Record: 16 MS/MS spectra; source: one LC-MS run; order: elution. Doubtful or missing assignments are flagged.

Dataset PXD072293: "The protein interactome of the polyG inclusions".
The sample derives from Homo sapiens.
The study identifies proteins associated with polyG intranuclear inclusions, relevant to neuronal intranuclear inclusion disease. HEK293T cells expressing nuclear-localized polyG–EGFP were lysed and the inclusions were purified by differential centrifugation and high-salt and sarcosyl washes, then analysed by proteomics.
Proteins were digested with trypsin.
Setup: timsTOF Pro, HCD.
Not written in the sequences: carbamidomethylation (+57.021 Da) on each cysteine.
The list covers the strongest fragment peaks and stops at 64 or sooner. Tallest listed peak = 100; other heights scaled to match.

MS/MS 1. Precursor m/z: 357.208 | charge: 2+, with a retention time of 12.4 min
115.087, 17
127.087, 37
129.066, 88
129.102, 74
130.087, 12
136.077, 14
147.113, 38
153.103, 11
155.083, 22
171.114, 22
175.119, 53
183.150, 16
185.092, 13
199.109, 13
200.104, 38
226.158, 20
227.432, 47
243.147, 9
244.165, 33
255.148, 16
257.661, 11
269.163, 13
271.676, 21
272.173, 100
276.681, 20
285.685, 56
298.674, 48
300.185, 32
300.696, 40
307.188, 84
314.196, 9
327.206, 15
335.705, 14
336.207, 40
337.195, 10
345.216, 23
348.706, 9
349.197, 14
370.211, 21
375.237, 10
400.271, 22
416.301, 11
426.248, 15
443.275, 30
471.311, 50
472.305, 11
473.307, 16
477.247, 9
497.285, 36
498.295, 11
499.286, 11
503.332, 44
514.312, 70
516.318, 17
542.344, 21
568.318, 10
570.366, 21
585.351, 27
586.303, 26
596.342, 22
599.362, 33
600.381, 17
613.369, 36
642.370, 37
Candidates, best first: {"AGAAK(carb)PR": "90%"}
Taxon: Homo sapiens
Residues the ladder does not order: none
Peak annotations: y2 = 272.173, b2 = 129.066, y4 = 514.312, y1 = 175.119, b3 = 200.104, y6 = 642.370, y4-NH3 = 497.285, y3 = 443.275, y5 = 585.351, y2-NH3 = 255.148, y3-NH3 = 426.248, y4++ = 257.661, y5-NH3 = 568.318

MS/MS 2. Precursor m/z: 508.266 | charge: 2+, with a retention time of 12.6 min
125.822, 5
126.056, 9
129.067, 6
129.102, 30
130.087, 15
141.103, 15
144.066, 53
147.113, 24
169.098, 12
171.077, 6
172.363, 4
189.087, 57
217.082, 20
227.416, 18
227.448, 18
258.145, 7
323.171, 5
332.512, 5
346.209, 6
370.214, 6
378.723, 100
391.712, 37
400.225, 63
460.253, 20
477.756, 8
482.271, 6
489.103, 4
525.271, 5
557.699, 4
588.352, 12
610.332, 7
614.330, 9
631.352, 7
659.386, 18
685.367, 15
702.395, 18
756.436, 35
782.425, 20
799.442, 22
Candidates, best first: {"DTPAK(carb)NAQK": "90%"}
Taxon: Homo sapiens
Residues the ladder does not order: D1-T2, A7-Q8
Peak annotations: y7++ = 400.225, a2 = 189.087, y7-NH3++ = 391.712, y1-H2O = 129.102, y1 = 147.113, y7 = 799.442, y4 = 460.253, b2 = 217.082, y7-NH3 = 782.425, y6 = 702.395, int PA-CO = 141.103, y1-NH3 = 130.087, y6-NH3 = 685.367, int PA = 169.098, y5-NH3 = 614.330, y5 = 631.352, y2-NH3 = 258.145, y3 = 346.209

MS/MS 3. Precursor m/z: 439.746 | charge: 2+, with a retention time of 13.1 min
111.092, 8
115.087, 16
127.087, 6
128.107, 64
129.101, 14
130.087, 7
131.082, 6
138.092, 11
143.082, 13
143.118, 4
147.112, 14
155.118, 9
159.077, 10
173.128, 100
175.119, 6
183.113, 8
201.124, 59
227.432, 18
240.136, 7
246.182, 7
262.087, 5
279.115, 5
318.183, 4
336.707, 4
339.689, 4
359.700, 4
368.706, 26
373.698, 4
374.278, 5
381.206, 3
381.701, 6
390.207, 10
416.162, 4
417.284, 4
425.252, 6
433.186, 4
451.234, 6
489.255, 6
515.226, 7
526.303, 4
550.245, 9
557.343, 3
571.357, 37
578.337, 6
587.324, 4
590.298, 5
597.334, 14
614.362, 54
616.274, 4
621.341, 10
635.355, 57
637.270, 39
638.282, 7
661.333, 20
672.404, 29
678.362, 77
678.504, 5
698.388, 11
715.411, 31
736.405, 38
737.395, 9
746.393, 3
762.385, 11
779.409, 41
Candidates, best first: {"VTGGM(ox)K(carb)VK": "90%"}
Taxon: Homo sapiens
Residues the ladder does not order: G4-M5
Peak annotations: a2 = 173.128, y6 = 678.362, b2 = 201.124, y6-CH4SO = 614.362, y7 = 779.409, y7-CH4SO = 715.411, y6-NH3 = 661.333, y1 = 147.112, y1-H2O = 129.101, y7-NH3 = 762.385, y5 = 621.341, y7++ = 390.207, b2-H2O = 183.113, y1-NH3 = 130.087, y2 = 246.182, b3-H2O = 240.136, y7-NH3++ = 381.701, int GGM(ox) = 262.087, y6++ = 339.689, y3 = 417.284, b6-NH3 = 616.274, int GGM(ox)K(carb) = 433.186, y5-CH4SO = 557.343, y7-H2O++ = 381.206

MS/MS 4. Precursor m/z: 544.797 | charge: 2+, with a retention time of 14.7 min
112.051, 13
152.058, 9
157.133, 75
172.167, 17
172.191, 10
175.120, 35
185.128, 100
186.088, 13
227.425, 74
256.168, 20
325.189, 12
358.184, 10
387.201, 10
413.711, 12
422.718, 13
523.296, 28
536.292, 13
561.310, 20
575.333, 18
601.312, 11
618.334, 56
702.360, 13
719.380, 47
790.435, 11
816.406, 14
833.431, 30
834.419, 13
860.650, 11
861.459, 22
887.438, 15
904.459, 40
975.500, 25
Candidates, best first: {"LAANTGSK(carb)QR": "90%"}
Taxon: Homo sapiens
Residues the ladder does not order: S7-Q9
Peak annotations: b2 = 185.128, a2 = 157.133, y5 = 618.334, y6 = 719.380, y8 = 904.459, y1 = 175.120, y7 = 833.431, y9 = 975.500, y4 = 561.310, b3 = 256.168, y8-NH3 = 887.438, y7-NH3 = 816.406, int AN = 186.088, y6-NH3 = 702.360, y5-NH3 = 601.312, int SK(carb)Q = 387.201

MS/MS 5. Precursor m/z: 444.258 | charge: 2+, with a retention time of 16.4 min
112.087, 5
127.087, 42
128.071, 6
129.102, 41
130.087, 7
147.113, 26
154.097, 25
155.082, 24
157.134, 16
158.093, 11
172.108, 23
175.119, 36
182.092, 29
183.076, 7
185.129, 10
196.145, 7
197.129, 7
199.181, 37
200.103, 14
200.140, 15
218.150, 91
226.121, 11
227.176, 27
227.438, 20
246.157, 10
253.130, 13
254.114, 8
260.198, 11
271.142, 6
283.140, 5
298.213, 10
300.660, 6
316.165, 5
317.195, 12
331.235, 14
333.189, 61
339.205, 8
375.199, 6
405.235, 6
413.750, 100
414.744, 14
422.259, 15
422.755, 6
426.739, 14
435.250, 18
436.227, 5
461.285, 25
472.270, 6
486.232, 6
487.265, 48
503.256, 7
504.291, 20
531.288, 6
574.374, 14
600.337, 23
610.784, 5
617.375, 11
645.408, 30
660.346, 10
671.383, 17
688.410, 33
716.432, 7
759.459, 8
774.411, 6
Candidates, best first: {"QAALK(carb)SAR": "90%"}
Taxon: Homo sapiens
Residues the ladder does not order: Q1-A2
Peak annotations: y3 = 333.189, y4-NH3 = 487.265, y1 = 175.119, y6 = 688.410, b2-H2O = 182.092, a2 = 172.108, y4 = 504.291, p-H2O++ = 435.250, y6-NH3 = 671.383, b2 = 200.103, b3-H2O = 253.130, y5 = 617.375, y1-NH3 = 158.093, y2 = 246.157, b3-NH3 = 254.114, b2-NH3 = 183.076, b3 = 271.142, y3-NH3 = 316.165, imm. R-NH3 = 112.087

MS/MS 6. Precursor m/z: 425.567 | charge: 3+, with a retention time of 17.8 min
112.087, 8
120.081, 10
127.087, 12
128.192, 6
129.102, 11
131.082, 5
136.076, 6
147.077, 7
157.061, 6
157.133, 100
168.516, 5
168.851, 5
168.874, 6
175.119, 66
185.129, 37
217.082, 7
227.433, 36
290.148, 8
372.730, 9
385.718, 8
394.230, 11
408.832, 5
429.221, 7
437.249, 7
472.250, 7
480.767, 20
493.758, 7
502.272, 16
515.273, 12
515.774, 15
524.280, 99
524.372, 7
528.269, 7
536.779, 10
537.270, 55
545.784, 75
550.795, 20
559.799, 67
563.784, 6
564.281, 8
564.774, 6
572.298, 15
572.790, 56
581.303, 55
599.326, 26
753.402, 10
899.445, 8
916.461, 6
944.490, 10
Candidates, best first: {"LASSEK(carb)GIRDR": "70%"}
Peak annotations: a2 = 157.133, y9++ = 545.784, y1 = 175.119, y10-NH3++ = 572.790, y10++ = 581.303, y9-NH3++ = 537.270, b2 = 185.129, y5-NH3 = 599.326, b10++ = 550.795, y8++ = 502.272, y10-H2O++ = 572.298, y6++ = 394.230, y9-H2O++ = 536.779, imm. R-NH3 = 112.087, y6-NH3++ = 385.718, y2 = 290.148, y8-NH3++ = 493.758, int SE = 217.082, y3-NH3 = 429.221

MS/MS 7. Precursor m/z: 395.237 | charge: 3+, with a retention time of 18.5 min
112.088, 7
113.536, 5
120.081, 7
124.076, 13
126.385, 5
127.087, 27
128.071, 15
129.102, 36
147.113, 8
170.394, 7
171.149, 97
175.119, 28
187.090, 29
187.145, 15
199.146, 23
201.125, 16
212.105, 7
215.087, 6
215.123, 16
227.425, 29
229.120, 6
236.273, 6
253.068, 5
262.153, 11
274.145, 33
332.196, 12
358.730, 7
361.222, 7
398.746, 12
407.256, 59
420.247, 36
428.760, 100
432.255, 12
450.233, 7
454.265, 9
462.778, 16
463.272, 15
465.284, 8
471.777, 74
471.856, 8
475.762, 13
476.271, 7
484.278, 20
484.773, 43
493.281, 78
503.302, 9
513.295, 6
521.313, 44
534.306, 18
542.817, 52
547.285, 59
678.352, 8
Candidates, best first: {"VVEPK(carb)RAVSR": "60%"}
Peak annotations: y7++ = 428.760, a2 = 171.149, y8++ = 493.281, y9++ = 542.817, y8-NH3++ = 484.773, y7-NH3++ = 420.247, y1 = 175.119, b2 = 199.146, y8-H2O++ = 484.278, y9-NH3++ = 534.306, int VE-CO = 201.125, y4 = 432.255, y2 = 262.153, imm. R-NH3 = 112.088, y3 = 361.222, int VE = 229.120

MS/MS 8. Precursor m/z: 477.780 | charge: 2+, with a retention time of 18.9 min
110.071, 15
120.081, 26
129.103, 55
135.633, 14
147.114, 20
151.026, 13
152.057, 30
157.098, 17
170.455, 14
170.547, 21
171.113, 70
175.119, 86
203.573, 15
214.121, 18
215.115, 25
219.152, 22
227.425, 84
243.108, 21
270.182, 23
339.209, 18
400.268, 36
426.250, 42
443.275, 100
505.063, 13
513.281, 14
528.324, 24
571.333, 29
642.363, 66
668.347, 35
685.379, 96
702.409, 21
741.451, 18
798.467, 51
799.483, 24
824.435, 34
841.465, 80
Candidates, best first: {"IGVNQPK(carb)R": "90%"}
Taxon: Homo sapiens
Residues the ladder does not order: P6-K7
Peak annotations: y3 = 443.275, y5 = 685.379, y1 = 175.119, y7 = 841.465, b2 = 171.113, int GV-CO = 129.103, y3-NH3 = 426.250, y5-NH3 = 668.347, y7-NH3 = 824.435, y4 = 571.333, int NQ-CO = 215.115, b3 = 270.182, int NQ = 243.108, int VN = 214.121, int GV = 157.098

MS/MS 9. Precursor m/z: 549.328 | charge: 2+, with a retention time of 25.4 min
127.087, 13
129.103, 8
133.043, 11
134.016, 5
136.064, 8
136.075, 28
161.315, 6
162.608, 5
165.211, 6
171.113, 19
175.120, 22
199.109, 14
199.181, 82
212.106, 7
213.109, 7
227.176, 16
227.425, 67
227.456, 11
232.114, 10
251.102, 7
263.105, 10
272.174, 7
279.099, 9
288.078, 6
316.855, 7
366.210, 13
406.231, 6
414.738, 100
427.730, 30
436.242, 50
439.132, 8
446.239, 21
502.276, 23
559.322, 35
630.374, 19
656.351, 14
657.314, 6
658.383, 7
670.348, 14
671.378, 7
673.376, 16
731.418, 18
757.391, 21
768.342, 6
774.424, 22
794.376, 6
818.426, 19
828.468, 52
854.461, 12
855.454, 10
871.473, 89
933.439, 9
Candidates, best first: {"LLPTK(carb)NNVR": "90%"}
Taxon: Homo sapiens
Residues the ladder does not order: N6-V8
Peak annotations: y7 = 871.473, a2 = 199.181, y7++ = 436.242, y7-NH3++ = 427.730, y4 = 502.276, y6 = 774.424, y1 = 175.120, y6-NH3 = 757.391, b2 = 227.176, y5 = 673.376, y5-NH3 = 656.351

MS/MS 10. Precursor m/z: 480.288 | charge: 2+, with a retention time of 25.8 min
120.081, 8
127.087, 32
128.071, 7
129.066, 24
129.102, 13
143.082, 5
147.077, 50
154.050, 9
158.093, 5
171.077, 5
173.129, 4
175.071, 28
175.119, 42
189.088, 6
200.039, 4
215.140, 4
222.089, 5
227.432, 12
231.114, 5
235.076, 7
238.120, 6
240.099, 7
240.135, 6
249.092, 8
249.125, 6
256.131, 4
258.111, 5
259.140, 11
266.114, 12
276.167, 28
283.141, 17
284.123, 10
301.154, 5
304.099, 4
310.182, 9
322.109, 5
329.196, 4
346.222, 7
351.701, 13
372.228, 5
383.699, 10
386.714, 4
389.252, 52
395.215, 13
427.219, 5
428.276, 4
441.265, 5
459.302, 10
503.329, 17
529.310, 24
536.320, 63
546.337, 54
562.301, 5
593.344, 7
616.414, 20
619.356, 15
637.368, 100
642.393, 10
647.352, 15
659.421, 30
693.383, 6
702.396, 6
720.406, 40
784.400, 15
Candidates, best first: {"KSPTSLK(carb)R": "40%"}
Peak annotations: y4 = 546.337, y1 = 175.119, y4-NH3 = 529.310, y3 = 459.302, y2 = 346.222, y1-NH3 = 158.093, y2-NH3 = 329.196

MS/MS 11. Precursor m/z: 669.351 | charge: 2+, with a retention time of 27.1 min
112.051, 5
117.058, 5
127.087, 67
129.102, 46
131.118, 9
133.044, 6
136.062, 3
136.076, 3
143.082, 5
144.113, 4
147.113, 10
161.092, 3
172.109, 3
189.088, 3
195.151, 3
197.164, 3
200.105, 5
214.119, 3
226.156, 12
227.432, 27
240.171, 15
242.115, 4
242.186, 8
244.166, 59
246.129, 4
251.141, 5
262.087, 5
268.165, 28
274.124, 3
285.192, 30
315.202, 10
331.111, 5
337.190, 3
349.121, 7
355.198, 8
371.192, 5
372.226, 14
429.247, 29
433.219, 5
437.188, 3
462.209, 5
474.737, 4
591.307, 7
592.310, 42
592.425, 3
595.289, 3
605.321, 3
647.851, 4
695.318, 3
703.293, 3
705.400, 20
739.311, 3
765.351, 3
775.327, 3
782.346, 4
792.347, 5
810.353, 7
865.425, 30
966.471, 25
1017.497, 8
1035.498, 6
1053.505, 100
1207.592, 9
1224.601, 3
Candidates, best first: {"LK(carb)STCIYGGAPK": "90%"}
Residues the ladder does not order: none
Peak annotations: y10 = 1053.505, y2 = 244.166, y1-H2O = 129.102, y6 = 592.310, y8 = 865.425, b2 = 285.192, y5 = 429.247, b2-NH3 = 268.165, b8 = 966.471, y7 = 705.400, b3 = 372.226, y2-H2O = 226.156, y3 = 315.202, y1 = 147.113, b3-NH3 = 355.198, int STC = 349.121, imm. C(cam) = 133.044, y10-H2O = 1035.498, y8++ = 433.219, int TC = 262.087, int CI-CO = 246.129, b8-H2O++ = 474.737, y11 = 1224.601, imm. Y = 136.076, int ST = 189.088, int CI = 274.124, int CIY = 437.188, int ST-CO = 161.092

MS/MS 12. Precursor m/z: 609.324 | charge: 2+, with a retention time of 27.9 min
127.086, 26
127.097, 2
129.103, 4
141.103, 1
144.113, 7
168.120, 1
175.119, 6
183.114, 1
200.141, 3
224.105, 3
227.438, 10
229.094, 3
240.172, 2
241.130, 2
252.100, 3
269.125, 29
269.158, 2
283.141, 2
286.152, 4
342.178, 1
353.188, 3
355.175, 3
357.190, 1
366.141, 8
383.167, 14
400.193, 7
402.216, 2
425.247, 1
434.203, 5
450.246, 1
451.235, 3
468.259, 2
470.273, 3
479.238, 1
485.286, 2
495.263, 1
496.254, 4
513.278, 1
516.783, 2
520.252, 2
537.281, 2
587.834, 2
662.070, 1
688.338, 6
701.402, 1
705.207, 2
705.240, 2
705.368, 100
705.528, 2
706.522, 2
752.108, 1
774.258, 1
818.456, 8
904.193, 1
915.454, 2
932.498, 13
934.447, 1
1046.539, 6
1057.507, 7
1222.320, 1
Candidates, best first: {"K(carb)NNIPANFTR": "90%"}
Taxon: Homo sapiens
Residues the ladder does not order: P5-A6, N7-T9
Peak annotations: y6 = 705.368, b2-NH3 = 269.125, b3-NH3 = 383.167, y8 = 932.498, y7 = 818.456, b3 = 400.193, a1 = 144.113, y6-NH3 = 688.338, y9 = 1046.539, y1 = 175.119, int ANFT = 434.203, b2 = 286.152, b4-NH3 = 496.254, int NN = 229.094, y6++ = 353.188, a4 = 485.286, int PAN = 283.141, y4 = 537.281, y4-NH3 = 520.252, b4 = 513.278, b4-H2O = 495.263, int NNI = 342.178

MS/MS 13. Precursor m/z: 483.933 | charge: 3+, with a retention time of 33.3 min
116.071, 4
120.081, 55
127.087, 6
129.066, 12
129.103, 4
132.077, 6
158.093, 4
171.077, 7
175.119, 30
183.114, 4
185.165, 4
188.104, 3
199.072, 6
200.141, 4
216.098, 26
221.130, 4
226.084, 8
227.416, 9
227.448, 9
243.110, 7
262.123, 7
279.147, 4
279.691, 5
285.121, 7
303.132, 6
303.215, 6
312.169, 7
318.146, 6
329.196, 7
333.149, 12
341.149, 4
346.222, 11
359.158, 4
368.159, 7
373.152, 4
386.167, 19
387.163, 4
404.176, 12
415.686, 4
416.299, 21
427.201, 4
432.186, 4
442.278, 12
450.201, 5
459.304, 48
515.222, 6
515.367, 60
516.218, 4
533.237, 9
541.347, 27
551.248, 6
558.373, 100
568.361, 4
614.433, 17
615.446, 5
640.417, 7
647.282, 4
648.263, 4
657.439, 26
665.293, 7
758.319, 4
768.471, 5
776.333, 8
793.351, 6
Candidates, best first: {"TNSTFNQVVLK(carb)R": "90%"}
Taxon: Homo sapiens
Residues the ladder does not order: T1-N2
Peak annotations: y4 = 558.373, imm. F = 120.081, y3 = 459.304, y1 = 175.119, y4-NH3 = 541.347, y5 = 657.439, b2 = 216.098, b4-H2O = 386.167, y3-NH3 = 442.278, b4 = 404.176, y2 = 346.222, b5-H2O = 533.237, b7-NH3 = 776.333, int NQ = 243.110, b3-H2O = 285.121, y5-NH3 = 640.417, b6 = 665.293, y2-NH3 = 329.196, b7 = 793.351, b2-NH3 = 199.072, b5 = 551.248, b3 = 303.132, y6-NH3 = 768.471, int NSTF = 450.201, y4++ = 279.691, b6-NH3 = 648.263, b6-H2O = 647.282, y1-NH3 = 158.093, a2 = 188.104

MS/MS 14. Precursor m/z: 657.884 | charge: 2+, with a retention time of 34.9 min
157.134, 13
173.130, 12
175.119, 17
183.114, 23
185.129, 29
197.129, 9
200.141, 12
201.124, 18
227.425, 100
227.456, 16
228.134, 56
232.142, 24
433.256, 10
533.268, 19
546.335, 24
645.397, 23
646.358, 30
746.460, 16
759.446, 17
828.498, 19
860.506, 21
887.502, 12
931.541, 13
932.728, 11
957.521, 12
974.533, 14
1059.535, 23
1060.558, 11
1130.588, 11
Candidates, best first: {"LNLNNTVLSK(carb)R": "90%"}
Taxon: Homo sapiens
Residues the ladder does not order: L1-N2, S9-K10
Peak annotations: b2 = 228.134, y4 = 546.335, y5 = 645.397, y7 = 860.506, y1 = 175.119, y6 = 746.460, y8 = 974.533, y8-NH3 = 957.521, a2 = 200.141, y3 = 433.256

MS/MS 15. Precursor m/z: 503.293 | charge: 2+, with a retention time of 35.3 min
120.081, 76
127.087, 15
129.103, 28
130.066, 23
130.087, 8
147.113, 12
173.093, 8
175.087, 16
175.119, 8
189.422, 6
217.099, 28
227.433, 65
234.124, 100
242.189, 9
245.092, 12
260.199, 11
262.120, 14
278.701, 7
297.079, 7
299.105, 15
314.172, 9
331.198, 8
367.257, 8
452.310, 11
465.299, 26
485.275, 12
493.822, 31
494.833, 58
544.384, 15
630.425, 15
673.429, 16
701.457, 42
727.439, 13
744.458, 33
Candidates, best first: {"NFAELK(carb)IK": "90%"}
Taxon: Homo sapiens
Residues the ladder does not order: N1-F2, L5-K6
Peak annotations: a2 = 234.124, imm. F = 120.081, y6 = 744.458, y1-H2O = 129.103, y5 = 673.429, y4 = 544.384, b2 = 262.120, y6-NH3 = 727.439, y1 = 147.113, int AELK(carb) = 485.275, b2-NH3 = 245.092, y2 = 260.199, int AEL = 314.172, y2-H2O = 242.189, y1-NH3 = 130.087

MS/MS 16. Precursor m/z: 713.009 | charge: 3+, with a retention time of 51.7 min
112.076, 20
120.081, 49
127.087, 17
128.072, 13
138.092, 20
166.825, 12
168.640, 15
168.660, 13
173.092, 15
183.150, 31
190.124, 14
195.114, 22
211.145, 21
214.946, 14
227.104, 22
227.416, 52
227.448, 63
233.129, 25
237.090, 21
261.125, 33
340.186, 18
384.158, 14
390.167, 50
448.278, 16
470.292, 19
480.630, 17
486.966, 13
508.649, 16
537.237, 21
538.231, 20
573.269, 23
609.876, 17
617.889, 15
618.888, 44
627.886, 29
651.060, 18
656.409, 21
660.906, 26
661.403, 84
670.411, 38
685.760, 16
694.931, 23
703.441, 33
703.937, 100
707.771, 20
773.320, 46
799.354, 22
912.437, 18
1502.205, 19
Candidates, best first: {"TNGK(carb)EPELLEPIPYEFM(ox)A": "40%"}
Peak annotations: imm. F = 120.081, y6 = 773.320, b5 = 573.269, b7 = 799.354, y2 = 237.090, b8 = 912.437, y2-CH4SO = 173.092, y3 = 384.158